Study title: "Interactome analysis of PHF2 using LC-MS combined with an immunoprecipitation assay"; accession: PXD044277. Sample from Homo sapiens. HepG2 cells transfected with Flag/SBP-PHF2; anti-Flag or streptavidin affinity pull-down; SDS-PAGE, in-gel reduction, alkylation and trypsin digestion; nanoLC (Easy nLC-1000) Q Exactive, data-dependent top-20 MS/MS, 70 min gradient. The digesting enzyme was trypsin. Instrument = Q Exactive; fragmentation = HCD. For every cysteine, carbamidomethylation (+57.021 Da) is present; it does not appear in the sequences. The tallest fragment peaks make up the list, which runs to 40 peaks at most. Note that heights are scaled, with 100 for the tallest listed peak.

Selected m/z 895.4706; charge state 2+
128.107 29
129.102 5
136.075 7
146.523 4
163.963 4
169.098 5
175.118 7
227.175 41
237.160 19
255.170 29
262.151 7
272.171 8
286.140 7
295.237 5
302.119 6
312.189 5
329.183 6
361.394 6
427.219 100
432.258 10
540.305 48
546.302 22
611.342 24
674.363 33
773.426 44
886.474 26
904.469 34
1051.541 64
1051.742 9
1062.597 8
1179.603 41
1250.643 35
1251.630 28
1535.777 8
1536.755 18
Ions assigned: 128.107: a1 | 175.118: y1 | 227.175: a2 | 237.160: b2-18 | 255.170: b2 | 262.151: y2 | 286.140: int. GDL | 312.189: b3 | 427.219: b4 | 432.258: y4 | 540.305: b5 | 546.302: y5 | 611.342: b6 | 674.363: y6 | 773.426: y7 | 886.474: b8 | 904.469: y8 | 1051.541: y9 | 1179.603: y10 | 1250.643: y11 | 1535.777: y14
Call: (ac)-IVGDLAQFMVQNGLSR
Posterior probability: 90%
Close rivals: nothing close
Theoretical neutral mass: 1788.9193 Da
Mass error: +4.1 ppm
Observed mass: 1788.927 Da